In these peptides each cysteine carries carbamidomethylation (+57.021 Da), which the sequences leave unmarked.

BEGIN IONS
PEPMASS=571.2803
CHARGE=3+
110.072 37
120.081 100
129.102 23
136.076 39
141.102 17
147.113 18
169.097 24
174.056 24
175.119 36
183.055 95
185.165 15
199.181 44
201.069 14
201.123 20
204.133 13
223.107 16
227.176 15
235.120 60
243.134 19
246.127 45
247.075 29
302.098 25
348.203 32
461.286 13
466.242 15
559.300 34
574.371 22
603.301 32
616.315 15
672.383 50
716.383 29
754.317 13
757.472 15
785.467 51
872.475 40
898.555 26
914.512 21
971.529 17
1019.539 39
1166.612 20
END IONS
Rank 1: MDADIFFGVIHYQR - near certain
Molecular formula: C79H114N20O21S
Theoretical neutral mass: 1710.8188 Da
Bonds covered: 8 of 13
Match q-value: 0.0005
Fragment ions: 110.072 (immonium H) | 120.081 (immonium F) | 136.076 (immonium Y) | 175.119 (y1) | 247.075 (b2) | 302.098 (int DAD) | 466.242 (y3) | 603.301 (y4) | 716.383 (y5) | 872.475 (y7) | 1019.539 (y8) | 1166.612 (y9)

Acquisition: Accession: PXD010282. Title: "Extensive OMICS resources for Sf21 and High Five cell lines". Organisms in this study: Spodoptera frugiperda and Trichoplusia ni. The sample: strain: Sf21; material: cells; extract: tryptic peptides, high pH reversed-phase prefractionated; method: MaxQuant Andromeda peak list, HCD FTMS. The digesting enzyme was trypsin. Fragment m/z values are singly charged equivalents where a charge could be assigned, and as recorded otherwise.